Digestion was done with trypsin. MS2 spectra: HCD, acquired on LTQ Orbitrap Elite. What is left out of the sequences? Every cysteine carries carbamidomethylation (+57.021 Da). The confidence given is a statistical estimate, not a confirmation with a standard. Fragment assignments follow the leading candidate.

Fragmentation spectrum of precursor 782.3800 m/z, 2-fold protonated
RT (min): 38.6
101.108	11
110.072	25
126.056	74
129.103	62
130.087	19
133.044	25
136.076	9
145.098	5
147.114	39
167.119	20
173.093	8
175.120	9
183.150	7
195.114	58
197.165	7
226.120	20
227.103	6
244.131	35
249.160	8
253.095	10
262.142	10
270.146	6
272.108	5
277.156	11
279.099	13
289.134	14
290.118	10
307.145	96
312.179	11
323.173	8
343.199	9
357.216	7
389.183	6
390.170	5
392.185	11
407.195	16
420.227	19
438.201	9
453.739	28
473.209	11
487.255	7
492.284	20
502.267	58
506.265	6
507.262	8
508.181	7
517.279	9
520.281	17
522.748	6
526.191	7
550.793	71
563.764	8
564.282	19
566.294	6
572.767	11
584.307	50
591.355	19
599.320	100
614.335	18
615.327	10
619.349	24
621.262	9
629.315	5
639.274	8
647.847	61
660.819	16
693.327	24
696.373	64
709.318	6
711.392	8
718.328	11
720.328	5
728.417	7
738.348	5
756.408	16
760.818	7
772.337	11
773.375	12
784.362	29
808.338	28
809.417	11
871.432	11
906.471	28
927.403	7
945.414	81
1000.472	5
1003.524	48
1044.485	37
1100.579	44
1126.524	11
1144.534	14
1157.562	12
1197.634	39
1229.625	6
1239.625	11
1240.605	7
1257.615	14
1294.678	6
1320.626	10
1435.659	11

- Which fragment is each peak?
  147.114 y1, 307.145 y2, 420.227 y3, 507.262 y4, 564.282 y5, 693.327 y6, 945.414 y8, 473.209 y8^2+, 1044.485 y9, 522.748 y9^2+, 1157.562 y10, 1320.626 y11, 660.819 y11^2+, 1435.659 y12, 718.328 y12^2+, 244.131 b2, 407.195 b3, 520.281 b4, 619.349 b5, 756.408 b6, 871.432 b7, 1000.472 b8, 1144.534 b10, 572.767 b10^2+, 1257.615 b11, 629.315 b11^2+, 709.318 b12^2+, 129.103 y1-H2O, 130.087 y1-NH3, 289.134 y2-H2O, 290.118 y2-NH3, 927.403 y8-H2O, 226.120 b2-H2O, 227.103 b2-NH3, 389.183 b3-H2O, 390.170 b3-NH3, 502.267 b4-H2O, 1126.524 b10-H2O, 563.764 b10-H2O^2+, 1239.625 b11-H2O, 1240.605 b11-NH3, 101.108 a1, 492.284 a4, 591.355 a5, 728.417 a6, 1229.625 a11, 773.375 precursor-H2O^2+, 249.160 YL-CO internal, 253.095 HD internal, 277.156 YL internal, 279.099 DY internal, 392.185 DYL internal, 110.072 immonium H, 133.044 immonium C(cam), 136.076 immonium Y

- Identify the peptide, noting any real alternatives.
  KDYLVHDEGSICK, 99%
Apparently also in the isolation window: TAPPPPPPPQPPQDK (2+), giving 173.093 b2, 262.142 y2, 270.146 b3, 487.255 y4, 584.307 y5, 809.417 y7, 906.471 y8, 1003.524 y9, 1100.579 y10, 1197.634 y11, 1294.678 y12